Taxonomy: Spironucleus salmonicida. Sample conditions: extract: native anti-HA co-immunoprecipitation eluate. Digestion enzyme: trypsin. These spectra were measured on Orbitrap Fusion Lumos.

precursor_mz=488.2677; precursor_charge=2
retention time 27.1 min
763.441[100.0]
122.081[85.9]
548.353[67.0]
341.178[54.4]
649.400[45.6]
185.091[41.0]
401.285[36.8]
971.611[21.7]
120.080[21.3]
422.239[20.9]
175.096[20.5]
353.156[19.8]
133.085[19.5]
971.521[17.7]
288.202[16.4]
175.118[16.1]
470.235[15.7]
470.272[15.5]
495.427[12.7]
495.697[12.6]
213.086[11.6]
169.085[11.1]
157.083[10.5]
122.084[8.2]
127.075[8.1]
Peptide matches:
1) DPNTFLLR | 0.99
Mods: none; Error: +2.4 ppm; Backbone bonds with an ion: 6 of 7; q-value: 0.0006; Source protein: Nucleolar GTP-binding protein 2 (SS50377_10904, V6M616); Residues: 87-94; Taxon: Spironucleus salmonicida; Order not fixed by the main ion series: D1-P2
Matched peaks:
m/z 120.080: imm F
m/z 175.118: y1
m/z 185.091: a2
m/z 213.086: b2
m/z 288.202: y2
m/z 401.285: y3
m/z 422.239: y7-17(2+)
m/z 548.353: y4
m/z 649.400: y5
m/z 763.441: y6